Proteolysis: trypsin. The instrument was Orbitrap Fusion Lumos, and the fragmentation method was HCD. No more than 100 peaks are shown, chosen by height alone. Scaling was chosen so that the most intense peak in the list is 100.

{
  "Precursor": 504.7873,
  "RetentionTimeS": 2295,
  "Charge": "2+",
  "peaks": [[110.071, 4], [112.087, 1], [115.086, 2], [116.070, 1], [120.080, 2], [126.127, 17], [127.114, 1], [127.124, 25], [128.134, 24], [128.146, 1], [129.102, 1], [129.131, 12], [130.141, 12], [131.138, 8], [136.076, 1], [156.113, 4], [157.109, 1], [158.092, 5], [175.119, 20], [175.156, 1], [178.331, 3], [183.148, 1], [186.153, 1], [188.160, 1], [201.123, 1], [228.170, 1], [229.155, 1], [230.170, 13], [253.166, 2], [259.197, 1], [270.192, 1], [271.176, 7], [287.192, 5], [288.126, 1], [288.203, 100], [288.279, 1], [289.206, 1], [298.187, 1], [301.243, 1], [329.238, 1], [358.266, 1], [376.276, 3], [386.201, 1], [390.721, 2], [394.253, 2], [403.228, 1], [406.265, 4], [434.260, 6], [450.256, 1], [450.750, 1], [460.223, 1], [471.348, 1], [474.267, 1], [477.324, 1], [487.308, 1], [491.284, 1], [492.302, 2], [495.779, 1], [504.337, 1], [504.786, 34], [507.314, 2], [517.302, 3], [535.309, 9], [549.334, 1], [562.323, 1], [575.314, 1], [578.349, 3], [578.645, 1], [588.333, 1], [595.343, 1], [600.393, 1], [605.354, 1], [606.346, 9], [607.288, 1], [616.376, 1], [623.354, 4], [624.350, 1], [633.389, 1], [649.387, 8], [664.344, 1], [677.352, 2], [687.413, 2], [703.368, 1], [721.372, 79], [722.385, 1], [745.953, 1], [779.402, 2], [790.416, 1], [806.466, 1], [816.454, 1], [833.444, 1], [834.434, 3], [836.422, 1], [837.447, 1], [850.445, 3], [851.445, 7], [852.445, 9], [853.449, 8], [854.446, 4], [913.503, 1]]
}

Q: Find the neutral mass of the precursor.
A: The m/z less the proton mass (1.00728), all multiplied by 2, is 1007.560 Da.

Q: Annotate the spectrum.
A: y(2) = 288.203, b(5) = 721.372, precursor^2 = 504.786, reporter ion = 127.124, reporter ion = 128.134, y(1) = 175.119, reporter ion = 126.127, tag ion = 230.170, reporter ion = 130.141, reporter ion = 129.131, b(3) = 535.309, b(4) = 606.346, reporter ion = 131.138, y(2)-NH3 = 271.176, b(2) = 434.260, b(1) = 287.192, y(1)-NH3 = 158.092, a(2) = 406.265, a(4) = 578.349, b(3)-H2O = 517.302, immonium F = 120.080, a(3) = 507.314, y(5) = 575.314, b(4)-H2O = 588.333, y(6) = 722.385, y(2)-H2O = 270.192, a(1) = 259.197, y(2)+i = 289.206, precursor-H2O^2 = 495.779, immonium R-NH3 = 112.087, y(1)-H2O = 157.109, b(6)-H2O = 816.454, b(5)-H2O = 703.368, y(4) = 474.267, y(3) = 403.228, y(3)-NH3 = 386.201

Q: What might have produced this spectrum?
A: (+229.16)-GFTADLR
Assignment confidence: high, 99%
Close rivals: none

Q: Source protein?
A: Elongation factor 2 (EEF2, P13639), residues 795 to 801.

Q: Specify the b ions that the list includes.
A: b1, b2, b3, b4 and b5.

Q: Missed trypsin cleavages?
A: No, none.

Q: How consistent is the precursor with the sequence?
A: The theoretical value, m/z 504.7874, yields a relative error of -0.2 ppm.